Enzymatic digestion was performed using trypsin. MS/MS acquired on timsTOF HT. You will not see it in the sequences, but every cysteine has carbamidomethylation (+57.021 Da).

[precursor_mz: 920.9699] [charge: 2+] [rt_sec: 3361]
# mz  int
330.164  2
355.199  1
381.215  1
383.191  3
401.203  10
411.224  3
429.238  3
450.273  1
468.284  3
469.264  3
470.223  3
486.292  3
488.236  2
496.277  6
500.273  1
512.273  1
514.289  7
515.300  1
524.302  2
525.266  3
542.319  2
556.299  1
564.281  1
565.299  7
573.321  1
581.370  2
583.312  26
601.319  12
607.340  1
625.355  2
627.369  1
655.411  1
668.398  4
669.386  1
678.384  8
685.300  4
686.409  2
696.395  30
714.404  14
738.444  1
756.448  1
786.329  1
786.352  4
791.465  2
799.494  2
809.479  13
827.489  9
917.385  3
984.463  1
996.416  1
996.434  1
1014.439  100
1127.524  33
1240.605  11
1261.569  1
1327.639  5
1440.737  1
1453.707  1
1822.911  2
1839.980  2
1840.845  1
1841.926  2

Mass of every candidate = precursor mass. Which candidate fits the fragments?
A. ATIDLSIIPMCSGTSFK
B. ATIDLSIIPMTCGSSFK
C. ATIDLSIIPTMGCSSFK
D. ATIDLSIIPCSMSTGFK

B: ATIDLSIIPMTCGSSFK. Matched b and y ions: 13 for A, 15 for B, 13 for C and 11 for D.

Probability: 0.99
Annotation: 381.215 = y3, 525.266 = y5, 685.300 = y6, 786.352 = y7, 917.385 = y8, 1014.439 = y9, 1127.524 = y10, 1240.605 = y11, 1327.639 = y12, 1440.737 = y13, 401.203 = b4, 514.289 = b5, 601.319 = b6, 714.404 = b7, 827.489 = b8, 996.434 = y9-H2O, 383.191 = b4-H2O, 496.277 = b5-H2O, 583.312 = b6-H2O, 696.395 = b7-H2O, 809.479 = b8-H2O, 486.292 = a5, 573.321 = a6, 686.409 = a7, 799.494 = a8, 330.164 = int TID, 429.238 = int IDLS